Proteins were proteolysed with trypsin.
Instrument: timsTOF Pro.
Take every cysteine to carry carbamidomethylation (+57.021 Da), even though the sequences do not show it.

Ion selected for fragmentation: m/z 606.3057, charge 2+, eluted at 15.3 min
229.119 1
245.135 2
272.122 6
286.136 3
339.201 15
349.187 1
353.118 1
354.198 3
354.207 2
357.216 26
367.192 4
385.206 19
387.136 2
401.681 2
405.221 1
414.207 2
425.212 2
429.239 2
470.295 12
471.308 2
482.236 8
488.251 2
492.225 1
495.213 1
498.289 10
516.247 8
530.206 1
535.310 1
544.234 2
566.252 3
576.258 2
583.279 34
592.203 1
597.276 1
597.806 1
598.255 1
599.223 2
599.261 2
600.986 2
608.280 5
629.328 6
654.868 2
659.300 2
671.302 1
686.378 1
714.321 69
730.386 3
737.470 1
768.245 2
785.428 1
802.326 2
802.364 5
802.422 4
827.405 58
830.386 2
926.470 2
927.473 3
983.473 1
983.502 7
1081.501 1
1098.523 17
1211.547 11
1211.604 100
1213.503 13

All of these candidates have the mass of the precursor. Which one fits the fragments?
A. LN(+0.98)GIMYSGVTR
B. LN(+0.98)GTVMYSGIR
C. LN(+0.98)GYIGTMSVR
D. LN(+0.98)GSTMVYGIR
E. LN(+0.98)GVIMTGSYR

Option E: LN(+0.98)GVIMTGSYR. b and y ions matched: 5 for A, 5 for B, 5 for C, 5 for D and 15 for E.

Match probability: 99%
Explained peaks:
| m/z | ion |
|---|---|
| 229.12 | b2 |
| 272.12 | int. N(+0.98)GV |
| 286.14 | b3 |
| 367.19 | b4-H2O |
| 385.21 | b4 |
| 414.21 | y7 2+ |
| 425.21 | y3 |
| 470.30 | a5 |
| 482.24 | y4 |
| 498.29 | b5 |
| 566.25 | y5-NH3 |
| 583.28 | y5 |
| 629.33 | b6 |
| 714.32 | y6 |
| 730.39 | b7 |
| 827.41 | y7 |
| 926.47 | y8 |
| 983.50 | y9 |
| 1081.50 | y10-NH3 |
| 1098.52 | y10 |
| 1211.60 | precursor |